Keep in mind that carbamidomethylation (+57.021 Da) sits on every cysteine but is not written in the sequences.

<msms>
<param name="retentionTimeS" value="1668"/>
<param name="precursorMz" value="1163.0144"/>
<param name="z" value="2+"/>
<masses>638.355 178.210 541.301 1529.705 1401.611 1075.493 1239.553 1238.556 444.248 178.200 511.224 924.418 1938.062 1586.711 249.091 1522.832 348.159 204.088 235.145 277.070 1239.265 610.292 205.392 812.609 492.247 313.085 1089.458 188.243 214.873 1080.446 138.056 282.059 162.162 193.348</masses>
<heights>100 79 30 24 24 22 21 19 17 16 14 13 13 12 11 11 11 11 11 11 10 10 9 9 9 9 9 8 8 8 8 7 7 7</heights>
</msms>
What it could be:
#1 YVTM(+15.99)VENAYYYCNPPPAEK - 0.99
Modifications: oxidation on M4
Elemental formula: C105H149N23O33S2
Error: +0.6 ppm
Explained intensity: 55%
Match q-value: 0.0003
From protein: Regulator of nonsense transcripts 2 (UPF2, Q9HAU5)
Residues: 744-762
Taxon: Homo sapiens
Measured neutral mass: 2324.014 Da
Order not shown by the fragments: Y1-M4, N7-A8, Y11-N13, P16-K19
Fragment ions:
  235.145 a2+
  249.091 internal TM(+15.99)
  348.159 internal VTM(+15.99)
  444.248 y4+
  492.247 internal PPPAE
  511.224 b4+
  541.301 y5+
  610.292 b5+
  638.355 y6+
  924.418 b8+
  1075.493 y9+
  1238.556 y10+
  1239.553 y10+ isotope
  1401.611 y11+
  1586.711 y13+

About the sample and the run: The sample was taken from Homo sapiens. Sample conditions: material: cells; genotype: overexpression of Flag-tagged SETD5 and OGT; treatment: Thiamet-G (OGA inhibitor); extract: anti-FLAG immunoprecipitation, SETD5 gel band in-gel tryptic digest. Proteolytic enzyme: trypsin. Instrument used: Orbitrap Fusion Lumos. Fragmentation used: HCD.